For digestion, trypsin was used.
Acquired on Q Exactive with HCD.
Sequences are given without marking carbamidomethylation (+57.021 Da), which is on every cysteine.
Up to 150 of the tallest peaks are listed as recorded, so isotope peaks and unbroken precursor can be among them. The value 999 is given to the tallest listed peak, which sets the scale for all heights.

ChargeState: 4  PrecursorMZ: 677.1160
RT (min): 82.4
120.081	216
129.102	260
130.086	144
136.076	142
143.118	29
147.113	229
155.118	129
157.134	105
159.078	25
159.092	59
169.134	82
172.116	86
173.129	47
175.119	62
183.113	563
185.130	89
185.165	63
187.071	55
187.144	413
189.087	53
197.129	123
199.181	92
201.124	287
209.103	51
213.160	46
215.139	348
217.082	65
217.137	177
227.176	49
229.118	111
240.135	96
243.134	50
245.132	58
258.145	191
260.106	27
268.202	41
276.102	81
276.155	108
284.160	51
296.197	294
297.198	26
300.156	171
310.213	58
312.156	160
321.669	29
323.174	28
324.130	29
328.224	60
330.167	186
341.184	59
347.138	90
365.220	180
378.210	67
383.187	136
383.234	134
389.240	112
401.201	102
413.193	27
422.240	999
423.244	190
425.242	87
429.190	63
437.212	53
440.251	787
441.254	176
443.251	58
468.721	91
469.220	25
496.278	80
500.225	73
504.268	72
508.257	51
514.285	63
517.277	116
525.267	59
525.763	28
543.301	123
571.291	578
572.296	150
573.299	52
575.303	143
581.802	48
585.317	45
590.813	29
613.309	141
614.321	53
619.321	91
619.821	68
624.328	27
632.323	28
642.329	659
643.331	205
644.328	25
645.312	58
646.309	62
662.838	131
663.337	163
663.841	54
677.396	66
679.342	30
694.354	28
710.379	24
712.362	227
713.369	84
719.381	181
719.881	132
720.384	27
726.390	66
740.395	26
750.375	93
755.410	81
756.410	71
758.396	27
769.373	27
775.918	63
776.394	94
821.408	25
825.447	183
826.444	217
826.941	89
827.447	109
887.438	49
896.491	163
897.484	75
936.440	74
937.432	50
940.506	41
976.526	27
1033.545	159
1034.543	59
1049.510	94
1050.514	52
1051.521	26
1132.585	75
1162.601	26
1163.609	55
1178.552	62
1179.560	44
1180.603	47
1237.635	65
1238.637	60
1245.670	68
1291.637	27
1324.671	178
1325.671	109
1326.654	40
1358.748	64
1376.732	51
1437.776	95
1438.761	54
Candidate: [Delta:H(2)C(2)]-VGLSGMAIADITLLSGFHALHADLEK
Confidence: probable
Mods: an acetaldehyde adduct on the N-terminus
Matched intensity: 76%
Bonds covered: 22 of 25
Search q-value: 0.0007
Observed mass: 2704.435 Da
Labelled peaks:
422.24  b5-H2O
440.25  b5
642.33  b7
571.29  b6
183.11  b2
187.14  int. IT-CO
215.14  int. IT
296.20  b3
201.12  int. LS
129.10  y1-H2O
147.11  y1
712.36  y6
826.44  b9
120.08  imm. F
643.33  b7 iso1
258.15  y2-H2O
423.24  b5-H2O iso1
330.17  int. DIT
825.45  y7
719.38  y13++
365.22  b4-H2O
1324.67  y12
441.25  b5 iso1
300.16  int. IAD
896.49  y8
663.34  y12++ iso1
312.16  int. DIT-H2O
1033.55  y9
572.30  b6 iso1
130.09  y1-NH3
575.30  y5
383.23  b4
719.88  y13++ iso1
662.84  y12++
155.12  a2
543.30  a6
197.13  int. IT-H2O
517.28  y9++
389.24  y3
229.12  int. DI
1325.67  y12 iso1
827.45  b9 iso1
276.16  y2
157.13  int. AI-CO
401.20  int. ADIT
199.18  int. LL-CO
619.32  y11++
347.14  int. SGMA
185.13  int. AI
713.37  y6 iso1
276.10  int. SGM
755.41  b8
504.27  y4
756.41  b8 iso1
619.82  y11++ iso1
1237.64  y11
775.92  y14++
429.19  int. SGFH
1238.64  y11 iso1
328.22  int. ITL
1034.54  y9 iso1
443.25  int. DITL
310.21  int. ITL-H2O
187.07  int. AD
663.84  y12++ iso2
437.21  int. LHAD
573.30  b6 iso2
209.10  int. HA
243.13  int. LE
227.18  int. LL
581.80  y10-H2O++
173.13  int. LS-CO
1180.60  y10
940.51  y17++
268.20  a3
324.13  int. HAD
590.81  y10++
694.35  y6-H2O
260.11  int. GMA
720.38  y13++ iso2
413.19  int. GFHA
1162.60  y10-H2O
297.20  b3 iso1
644.33  b7 iso2
159.08  int. AD-CO
710.38  y13-H2O++